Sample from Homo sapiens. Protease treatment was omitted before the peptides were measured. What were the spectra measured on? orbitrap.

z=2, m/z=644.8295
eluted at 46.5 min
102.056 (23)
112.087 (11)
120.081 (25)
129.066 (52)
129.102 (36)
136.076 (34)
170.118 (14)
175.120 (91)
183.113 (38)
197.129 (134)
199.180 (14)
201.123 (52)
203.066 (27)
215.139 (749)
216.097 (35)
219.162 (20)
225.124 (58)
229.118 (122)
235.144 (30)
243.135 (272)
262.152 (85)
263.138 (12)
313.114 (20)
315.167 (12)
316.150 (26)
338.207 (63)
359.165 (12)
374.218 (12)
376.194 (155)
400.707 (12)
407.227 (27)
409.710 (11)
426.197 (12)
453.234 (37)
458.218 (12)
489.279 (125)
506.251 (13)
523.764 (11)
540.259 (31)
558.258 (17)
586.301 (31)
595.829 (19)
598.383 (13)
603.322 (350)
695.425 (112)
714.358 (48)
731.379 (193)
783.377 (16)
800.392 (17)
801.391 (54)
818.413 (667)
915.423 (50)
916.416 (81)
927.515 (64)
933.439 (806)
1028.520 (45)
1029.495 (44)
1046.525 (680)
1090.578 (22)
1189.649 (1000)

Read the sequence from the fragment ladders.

The precursor at m/z 644.8295, charge 2+, has a neutral mass of 1287.644 Da.

y series, reading in from the C-terminus, initial value water plus a proton (19.018):
y1 175.120: +156.102 = R
y2 262.152: +87.032 = S
y3 376.194: +114.042 = N
y4 489.279: +113.085 = L/I
y5 603.322: +114.043 = N
y6 731.379: +128.057 = Q
y7 818.413: +87.034 = S
y8 933.439: +115.026 = D
y9 1046.525: +113.086 = L/I
Subtracting the last y ion from MH+: 242.13 = a gap that fits E + L/I, or K + N (order open)

From these steps alone: [242.13 Da]LDSQNLNSR. Leu and Ile weigh the same, so both are written L.

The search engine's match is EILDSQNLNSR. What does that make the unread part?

EI weighs 242.127, for the gap of 242.13.
The whole peptide comes to 1287.642 Da, against 1287.644 measured.

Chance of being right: 99%
Annotated peaks:
- a1+, 102.056
- Imm-R-NH3, 112.087
- y1+, 175.120
- int(LD-CO), 201.123
- int(DS), 203.066
- a2+, 215.139
- int(SQ), 216.097
- b2-H2O+, 225.124
- int(LD), 229.118
- b2+, 243.135
- y2+, 262.152
- int(LNS), 315.167
- int(LDS), 316.150
- b3-H2O+, 338.207
- y3-NH3+, 359.165
- y3+, 376.194
- y7-H2O++, 400.707
- y7++, 409.710
- b4-H2O+, 453.234
- y8-H2O++, 458.218
- y4+, 489.279
- y9++, 523.764
- y5-NH3+, 586.301
- y5+, 603.322
- y6-NH3+, 714.358
- y6+, 731.379
- y7-NH3+, 801.391
- y7+, 818.413
- y8-H2O+, 915.423
- y8-NH3+, 916.416
- y8+, 933.439
- y9-H2O+, 1028.520
- y9-NH3+, 1029.495
- y9+, 1046.525